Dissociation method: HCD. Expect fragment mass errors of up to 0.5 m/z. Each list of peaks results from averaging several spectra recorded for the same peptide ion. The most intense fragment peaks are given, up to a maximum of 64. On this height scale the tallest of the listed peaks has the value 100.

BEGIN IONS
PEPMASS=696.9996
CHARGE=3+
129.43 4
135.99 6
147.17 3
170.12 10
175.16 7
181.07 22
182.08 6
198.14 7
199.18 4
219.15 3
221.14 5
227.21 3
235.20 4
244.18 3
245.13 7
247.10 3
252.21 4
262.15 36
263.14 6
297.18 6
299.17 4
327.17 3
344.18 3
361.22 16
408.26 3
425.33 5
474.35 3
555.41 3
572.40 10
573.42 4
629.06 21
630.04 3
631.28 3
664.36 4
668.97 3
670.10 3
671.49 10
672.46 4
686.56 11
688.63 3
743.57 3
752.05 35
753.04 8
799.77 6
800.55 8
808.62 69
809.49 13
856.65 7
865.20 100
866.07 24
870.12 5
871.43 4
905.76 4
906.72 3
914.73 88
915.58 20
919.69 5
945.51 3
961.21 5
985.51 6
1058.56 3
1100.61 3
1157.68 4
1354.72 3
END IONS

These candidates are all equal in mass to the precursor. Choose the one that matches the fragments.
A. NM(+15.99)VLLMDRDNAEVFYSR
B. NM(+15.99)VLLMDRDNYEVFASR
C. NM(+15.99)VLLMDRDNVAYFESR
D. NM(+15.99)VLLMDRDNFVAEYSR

NM(+15.99)VLLMDRDNAEVFYSR (A). A count of matched b and y ions gives 17 for A, 13 for B, 13 for C and 14 for D.

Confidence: 99%
Explained peaks: 175.16 is y1 +R, 425.33 is y3 +YS, 572.40 is y4 +F, 671.49 is y5 +V, 800.55 is y6 +E, 871.43 is y7 +A, 985.51 is y8 +N, 1100.61 is y9 +D, 629.06 is y10²⁺ +R, 686.56 is y11²⁺ +D, 752.05 is y12²⁺ +M, 808.62 is y13²⁺ +L, 865.20 is y14²⁺ +L, 361.22 is b3 +NM(+15.99)V, 181.07 is b3²⁺, 474.35 is b4 +L, 408.26 is y3-NH3, 555.41 is y4-NH3, 344.18 is b3-NH3, 262.15 is y2 or b2, 914.73 is y15²⁺ or b15²⁺, 135.99 is imm. Y, 573.42 is y4+i, 672.46 is y5+i